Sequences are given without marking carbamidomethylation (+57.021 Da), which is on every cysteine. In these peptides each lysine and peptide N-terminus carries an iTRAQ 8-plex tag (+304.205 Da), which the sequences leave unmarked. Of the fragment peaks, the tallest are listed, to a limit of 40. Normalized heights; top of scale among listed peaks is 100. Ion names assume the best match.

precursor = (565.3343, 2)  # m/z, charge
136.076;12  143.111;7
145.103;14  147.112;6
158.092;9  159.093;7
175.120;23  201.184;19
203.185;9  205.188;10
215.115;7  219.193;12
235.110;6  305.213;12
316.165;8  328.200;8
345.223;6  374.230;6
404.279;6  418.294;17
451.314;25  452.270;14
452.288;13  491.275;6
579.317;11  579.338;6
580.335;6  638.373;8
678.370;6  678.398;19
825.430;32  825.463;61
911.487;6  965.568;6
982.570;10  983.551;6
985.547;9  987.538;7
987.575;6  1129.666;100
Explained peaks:
175.120  y1
345.223  y3
579.317  y5
678.398  y6
452.288  b1
638.373  b3
158.092  y1-NH3
215.115  y2-NH3
328.200  y3-NH3
1129.666  p
305.213  whole tag
Candidate: FVSFLGR, 99%
Calculated monoisotopic mass: 1128.6598 Da
Mass error: -5.1 ppm
Explained intensity: 38%
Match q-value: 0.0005
Taxon: Felis catus
Order taken from the database: L5-G6

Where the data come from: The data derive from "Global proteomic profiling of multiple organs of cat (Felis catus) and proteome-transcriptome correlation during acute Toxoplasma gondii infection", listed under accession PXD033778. Taxon: Felis catus. Sample conditions: time: 7 days post-infection. Protease: trypsin. Instrument for these spectra: TripleTOF 5600.